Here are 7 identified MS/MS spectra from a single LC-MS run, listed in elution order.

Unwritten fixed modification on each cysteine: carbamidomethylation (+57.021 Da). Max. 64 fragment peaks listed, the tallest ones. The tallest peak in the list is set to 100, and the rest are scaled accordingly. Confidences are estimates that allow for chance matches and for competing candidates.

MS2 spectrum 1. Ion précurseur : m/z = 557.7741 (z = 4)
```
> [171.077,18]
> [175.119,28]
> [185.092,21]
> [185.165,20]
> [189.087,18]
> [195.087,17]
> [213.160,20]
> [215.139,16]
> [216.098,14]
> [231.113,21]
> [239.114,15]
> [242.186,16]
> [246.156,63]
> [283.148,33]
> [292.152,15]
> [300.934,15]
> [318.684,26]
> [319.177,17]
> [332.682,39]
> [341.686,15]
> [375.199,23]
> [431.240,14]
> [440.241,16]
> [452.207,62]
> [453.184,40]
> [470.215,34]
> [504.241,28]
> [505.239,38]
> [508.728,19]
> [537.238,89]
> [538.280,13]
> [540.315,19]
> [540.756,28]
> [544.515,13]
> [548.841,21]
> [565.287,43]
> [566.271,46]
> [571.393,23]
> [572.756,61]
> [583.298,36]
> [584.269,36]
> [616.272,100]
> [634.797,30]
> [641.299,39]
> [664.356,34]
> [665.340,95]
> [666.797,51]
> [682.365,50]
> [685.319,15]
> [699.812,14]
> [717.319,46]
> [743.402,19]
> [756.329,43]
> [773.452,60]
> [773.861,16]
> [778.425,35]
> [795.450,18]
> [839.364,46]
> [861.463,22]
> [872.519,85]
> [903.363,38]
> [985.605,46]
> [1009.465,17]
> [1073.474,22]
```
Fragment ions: int. TS-H2O 171.077, y1 175.119, int. IV-CO 185.165, int. TS 189.087, int. GH 195.087, int. IV 213.160, int. LT 215.139, int. SAG 216.098, y2 246.156, b5-H2O^2 283.148, b5^2 292.152, b6-H2O^2 332.682, b6^2 341.686, y3 375.199, b8-NH3^2 440.241, b4-H2O 452.207, b4-NH3 453.184, b4 470.215, y4 504.241, y9-CH4SO^2 505.239, y8^2 508.728, y9^2 537.238, y10-CH4SO^2 540.756, b5-H2O 565.287, b5-NH3 566.271, y10^2 572.756, b5 583.298, y11-CH4SO^2 584.269, y11^2 616.272, y12-CH4SO^2 634.797, y5 641.299, b6-H2O 664.356, b6-NH3 665.340, y12^2 666.797, b6 682.365, y13-CH4SO^2 685.319, y13^2 717.319, y6 756.329, y14^2 773.861, b7-NH3 778.425, b7 795.450, y7-CH4SO 839.364, y7 903.363, y9-CH4SO 1009.465, y9 1073.474
Putative IDs: {"QFGHIVLTTSAGIM[Oxidation]DHEEAR": 0.99}
Theoretical neutral mass: 2227.0692 Da
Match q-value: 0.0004
Looks chimeric with: KLVSDGLIIR (2+), giving b2 242.186, y5 571.393, y7 773.452, y8 872.519, y9 985.605

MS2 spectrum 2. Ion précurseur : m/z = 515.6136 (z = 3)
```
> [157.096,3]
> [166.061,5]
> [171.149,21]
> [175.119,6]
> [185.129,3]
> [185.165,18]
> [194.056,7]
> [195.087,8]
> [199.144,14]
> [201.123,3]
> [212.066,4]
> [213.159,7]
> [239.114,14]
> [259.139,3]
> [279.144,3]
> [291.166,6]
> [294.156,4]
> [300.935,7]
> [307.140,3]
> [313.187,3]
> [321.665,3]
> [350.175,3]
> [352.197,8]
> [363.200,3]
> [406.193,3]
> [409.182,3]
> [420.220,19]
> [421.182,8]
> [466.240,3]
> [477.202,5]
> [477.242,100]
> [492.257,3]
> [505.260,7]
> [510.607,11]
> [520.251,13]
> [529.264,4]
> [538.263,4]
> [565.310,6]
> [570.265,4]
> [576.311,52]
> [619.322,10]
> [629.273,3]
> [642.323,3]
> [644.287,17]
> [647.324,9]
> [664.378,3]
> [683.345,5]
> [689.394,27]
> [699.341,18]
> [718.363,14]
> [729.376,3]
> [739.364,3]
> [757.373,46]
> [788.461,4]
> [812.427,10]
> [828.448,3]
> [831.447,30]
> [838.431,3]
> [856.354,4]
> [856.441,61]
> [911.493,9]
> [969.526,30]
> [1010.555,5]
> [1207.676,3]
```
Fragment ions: int. VG 157.096, y1 175.119, int. IV-CO 185.165, int. IV 213.159, y2-NH3 259.139, y3 363.200, y4 420.220, y5 477.242, b5 529.264, y6 576.311, b6 644.287, y7 689.394, a7 729.376, b7-H2O 739.364, b7 757.373, y8 788.461, a8 828.448, b8-H2O 838.431, b8 856.441, b9 969.526
Putative IDs: {"KGEVDDIVLVGGSTR": 0.98}
Theoretical neutral mass: 1543.8206 Da
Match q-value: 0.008

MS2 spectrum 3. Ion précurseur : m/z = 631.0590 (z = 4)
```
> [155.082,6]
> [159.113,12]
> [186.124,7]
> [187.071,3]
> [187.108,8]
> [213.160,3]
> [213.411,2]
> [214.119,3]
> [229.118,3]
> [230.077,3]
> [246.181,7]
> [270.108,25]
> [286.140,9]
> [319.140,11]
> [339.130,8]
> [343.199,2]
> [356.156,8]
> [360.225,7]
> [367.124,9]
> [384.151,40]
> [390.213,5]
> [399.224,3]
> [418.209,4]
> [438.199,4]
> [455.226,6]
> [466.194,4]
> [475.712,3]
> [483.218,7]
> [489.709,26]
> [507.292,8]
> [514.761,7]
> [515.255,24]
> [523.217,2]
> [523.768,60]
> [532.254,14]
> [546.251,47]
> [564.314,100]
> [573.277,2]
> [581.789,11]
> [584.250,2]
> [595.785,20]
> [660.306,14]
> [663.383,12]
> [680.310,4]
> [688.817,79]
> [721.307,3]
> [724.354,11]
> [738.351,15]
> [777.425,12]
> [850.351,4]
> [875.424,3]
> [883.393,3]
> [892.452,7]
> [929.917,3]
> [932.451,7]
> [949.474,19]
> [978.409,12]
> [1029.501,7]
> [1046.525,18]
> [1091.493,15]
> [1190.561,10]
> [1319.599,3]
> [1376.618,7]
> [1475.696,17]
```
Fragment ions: int. PG 155.082, a2 159.113, int. NV-CO 186.124, int. EG 187.071, b2 187.108, int. LV 213.160, int. NV 214.119, int. VE 229.118, int. DN 230.077, y2 246.181, int. PGD 270.108, int. VEG 286.140, int. GFN 319.140, y3-NH3 343.199, y3 360.225, int. PGDN 384.151, int. LVEG 399.224, int. NVGF 418.209, int. PGDNV 483.218, b8^2 489.709, y4 507.292, y10-H2O^2 514.761, y10-NH3^2 515.255, y10^2 523.768, b9^2 546.251, y5 564.314, b5 584.250, b10^2 595.785, b11^2 660.306, y6 663.383, b12-NH3^2 680.310, b12^2 688.817, b6 721.307, b13^2 738.351, y7 777.425, b7 850.351, y8-NH3 875.424, y8 892.452, b17^2 929.917, y9-NH3 932.451, y9 949.474, b8 978.409, y10-NH3 1029.501, y10 1046.525, b9 1091.493, b10 1190.561, b11 1319.599, b12 1376.618, b13 1475.696
Putative IDs: {"SVEMHHEQLVEGVPGDNVGFNVK": 0.99}
Theoretical neutral mass: 2520.2067 Da
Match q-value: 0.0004

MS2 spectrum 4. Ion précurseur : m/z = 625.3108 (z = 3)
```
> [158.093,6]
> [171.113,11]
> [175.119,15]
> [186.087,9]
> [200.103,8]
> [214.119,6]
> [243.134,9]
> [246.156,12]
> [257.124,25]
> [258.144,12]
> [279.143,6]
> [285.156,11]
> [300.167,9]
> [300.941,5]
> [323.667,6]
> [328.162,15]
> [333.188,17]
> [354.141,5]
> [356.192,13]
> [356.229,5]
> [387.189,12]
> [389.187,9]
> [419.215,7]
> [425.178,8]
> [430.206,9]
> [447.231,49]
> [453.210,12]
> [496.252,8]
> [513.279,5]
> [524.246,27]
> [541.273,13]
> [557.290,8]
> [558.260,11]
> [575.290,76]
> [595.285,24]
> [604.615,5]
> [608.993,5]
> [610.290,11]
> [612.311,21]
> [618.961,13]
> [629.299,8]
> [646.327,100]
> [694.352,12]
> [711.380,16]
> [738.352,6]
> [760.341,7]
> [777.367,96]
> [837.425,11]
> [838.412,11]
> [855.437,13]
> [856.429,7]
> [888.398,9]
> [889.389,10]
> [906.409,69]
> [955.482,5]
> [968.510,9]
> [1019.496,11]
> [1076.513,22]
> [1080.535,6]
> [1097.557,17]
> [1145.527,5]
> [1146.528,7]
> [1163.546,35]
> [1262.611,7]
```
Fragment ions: y1-NH3 158.093, int. VA 171.113, y1 175.119, int. AN 186.087, int. AQ 200.103, int. GGV 214.119, int. LE 243.134, y2 246.156, b3 257.124, int. AVS 258.144, y5-H2O^2 279.143, int. AGGV 285.156, a4 300.167, y6^2 323.667, b4 328.162, y3 333.188, int. SGLE 387.189, y7^2 389.187, b6-NH3 425.178, y4-NH3 430.206, y4 447.231, a7 513.279, b7-NH3 524.246, b7 541.273, y5-NH3 558.260, y5 575.290, b8-NH3 595.285, b8 612.311, y6-NH3 629.299, y6 646.327, b9-NH3 694.352, b9 711.380, y7-NH3 760.341, y7 777.367, b11-H2O 837.425, b11-NH3 838.412, b11 855.437, y8-H2O 888.398, y8-NH3 889.389, y8 906.409, b12 968.510, y9 1019.496, y10 1076.513, b13-NH3 1080.535, b13 1097.557, y11-H2O 1145.527, y11-NH3 1146.528, y11 1163.546, y12 1262.611
Putative IDs: {"AANAGGVAVSGLEMAQNSAR": 0.99}
Theoretical neutral mass: 1872.9112 Da
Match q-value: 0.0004

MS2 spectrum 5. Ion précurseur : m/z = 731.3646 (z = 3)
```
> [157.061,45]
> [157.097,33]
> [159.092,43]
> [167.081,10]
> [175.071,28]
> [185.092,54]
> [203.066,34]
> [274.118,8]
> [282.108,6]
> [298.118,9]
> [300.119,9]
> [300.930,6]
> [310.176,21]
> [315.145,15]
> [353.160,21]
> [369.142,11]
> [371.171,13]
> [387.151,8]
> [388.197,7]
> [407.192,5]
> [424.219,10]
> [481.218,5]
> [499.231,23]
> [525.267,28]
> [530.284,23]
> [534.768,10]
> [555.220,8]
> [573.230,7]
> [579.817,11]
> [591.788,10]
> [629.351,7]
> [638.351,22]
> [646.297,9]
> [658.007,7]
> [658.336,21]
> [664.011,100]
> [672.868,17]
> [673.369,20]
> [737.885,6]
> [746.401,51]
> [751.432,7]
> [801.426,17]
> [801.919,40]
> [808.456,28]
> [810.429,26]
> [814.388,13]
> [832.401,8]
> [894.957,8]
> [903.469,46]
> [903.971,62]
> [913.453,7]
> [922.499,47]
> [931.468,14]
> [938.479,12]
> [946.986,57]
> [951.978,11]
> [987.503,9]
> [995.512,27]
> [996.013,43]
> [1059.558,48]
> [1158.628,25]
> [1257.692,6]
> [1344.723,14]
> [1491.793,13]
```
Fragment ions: int. PS-CO 157.097, Imm-W 159.092, int. PS-H2O 167.081, a2 175.071, int. PS 185.092, b2 203.066, int. SW 274.118, b3-H2O 282.108, b3 300.119, y2 310.176, int. WQ 315.145, int. PSW-H2O 353.160, b4-H2O 369.142, int. PSW 371.171, b4 387.151, y3-NH3 407.192, y3 424.219, int. PSWQ 499.231, y4 525.267, y9^2 530.284, b5-H2O 555.220, b5 573.230, y10^2 579.817, y11^2 629.351, y5 638.351, int. PSWQF 646.297, y17^3 664.011, y12^2 672.868, y12^2+i 673.369, y13-NH3^2 737.885, y13^2 746.401, y6 751.432, y14-H2O^2 801.426, y14-NH3^2 801.919, y7 808.456, y14^2 810.429, y15-NH3^2 894.957, y15^2 903.469, y15^2+i 903.971, y8 922.499, y16-NH3^2 938.479, y16^2 946.986, y17^2 995.512, y17^2+i 996.013, y9 1059.558, y10 1158.628, y11 1257.692, y12 1344.723, y13 1491.793
Putative IDs: {"SDPSWQFSVVHNGIITNYK": 0.99}
Theoretical neutral mass: 2191.0698 Da
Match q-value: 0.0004

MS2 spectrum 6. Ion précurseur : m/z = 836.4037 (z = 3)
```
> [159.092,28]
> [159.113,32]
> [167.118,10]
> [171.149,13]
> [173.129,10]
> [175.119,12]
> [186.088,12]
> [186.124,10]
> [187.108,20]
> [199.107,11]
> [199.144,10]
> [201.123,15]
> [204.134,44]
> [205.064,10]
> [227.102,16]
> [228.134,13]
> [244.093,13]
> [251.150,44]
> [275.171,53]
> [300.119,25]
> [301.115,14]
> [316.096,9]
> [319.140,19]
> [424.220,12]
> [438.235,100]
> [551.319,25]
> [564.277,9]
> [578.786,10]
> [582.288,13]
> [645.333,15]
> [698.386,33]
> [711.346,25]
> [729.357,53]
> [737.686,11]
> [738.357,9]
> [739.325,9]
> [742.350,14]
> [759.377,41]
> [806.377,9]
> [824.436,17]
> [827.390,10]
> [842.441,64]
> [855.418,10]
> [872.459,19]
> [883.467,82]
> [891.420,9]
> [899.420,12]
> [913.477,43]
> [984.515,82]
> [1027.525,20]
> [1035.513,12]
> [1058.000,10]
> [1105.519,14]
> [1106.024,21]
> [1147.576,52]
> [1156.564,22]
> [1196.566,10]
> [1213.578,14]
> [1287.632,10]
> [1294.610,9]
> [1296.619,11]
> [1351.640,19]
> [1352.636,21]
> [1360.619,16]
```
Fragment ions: int. AN 186.088, y2-H2O 186.124, y2-NH3 187.108, y2 204.134, int. GM[Oxidation] 205.064, int. NE 244.093, b2 251.150, y3 275.171, int. NEG 301.115, int. FIY 424.220, y4 438.235, y5 551.319, b5-H2O 564.277, b10^2 578.786, b5 582.288, y6 698.386, b6-H2O 711.346, b6 729.357, b7-H2O 824.436, b7 842.441, y8 883.467, b8 913.477, y9 984.515, b9 1027.525, y10 1147.576, b10 1156.564, b11-NH3 1196.566, b11 1213.578, y12-CH4SO 1287.632, y11 1294.610, b12-CH4SO 1296.619, y12 1351.640, y12+i 1352.636, b12 1360.619
Putative IDs: {"LHTETFIANEGM[Oxidation]YTGQFIYAGK": 0.99}
Theoretical neutral mass: 2506.1839 Da
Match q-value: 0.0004

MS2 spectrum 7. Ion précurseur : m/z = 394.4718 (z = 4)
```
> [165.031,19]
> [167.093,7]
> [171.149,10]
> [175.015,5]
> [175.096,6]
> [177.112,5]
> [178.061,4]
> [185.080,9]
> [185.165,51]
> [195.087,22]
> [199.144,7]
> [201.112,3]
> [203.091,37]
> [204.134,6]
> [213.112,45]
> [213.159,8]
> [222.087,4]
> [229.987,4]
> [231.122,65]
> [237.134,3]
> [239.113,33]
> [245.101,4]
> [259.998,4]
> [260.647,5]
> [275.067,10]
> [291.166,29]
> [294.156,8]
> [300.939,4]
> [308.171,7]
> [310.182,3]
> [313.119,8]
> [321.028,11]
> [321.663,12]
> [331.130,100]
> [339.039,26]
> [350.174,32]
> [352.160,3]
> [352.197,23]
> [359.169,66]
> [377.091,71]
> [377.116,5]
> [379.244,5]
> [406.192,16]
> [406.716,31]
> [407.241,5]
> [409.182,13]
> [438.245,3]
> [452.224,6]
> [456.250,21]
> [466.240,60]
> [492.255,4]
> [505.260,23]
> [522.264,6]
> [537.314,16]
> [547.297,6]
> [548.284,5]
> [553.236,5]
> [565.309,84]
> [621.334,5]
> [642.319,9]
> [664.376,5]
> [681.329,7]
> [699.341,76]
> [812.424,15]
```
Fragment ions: int. VV-CO 171.149, int. VI-CO 185.165, y4-NH3^2 195.087, int. VV 199.144, y2 204.134, int. VI 213.159, int. HV 237.134, b2 239.113, y3 291.166, int. GHV 294.156, int. IGH 308.171, y6^2 321.663, y7^2 350.174, int. HVD 352.160, b3 352.197, y4 406.192, y8^2 406.716, int. VIGH 407.241, int. GHVD 409.182, a4 438.245, y9^2 456.250, b4 466.240, y5 505.260, a5 537.314, b5-H2O 547.297, b5-NH3 548.284, b5 565.309, y6 642.319, b6 664.376, y7-H2O 681.329, y7 699.341, y8 812.424
Putative IDs: {"THINVVVIGHVDSGK": 0.99}
Theoretical neutral mass: 1573.8576 Da
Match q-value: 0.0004

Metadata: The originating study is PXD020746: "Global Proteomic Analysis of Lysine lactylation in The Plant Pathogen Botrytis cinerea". Mycelia grown in YEPD, lysed in urea buffer, TCA/acetone precipitated, trypsin digested, high-pH reverse-phase fractionated, anti-lactyllysine immunoaffinity enriched; nanoLC C18 reversed-phase, Q Exactive Orbitrap data-dependent MS/MS. Experimental condition: organism: Botrytis cinerea; strain: B05.10; material: mycelium; genotype: wild type; medium: YEPD; extract: anti-lactyllysine enriched tryptic peptides. Digestion protease: trypsin. Mass spectrometer: Q Exactive HF. Fragmentation method: HCD.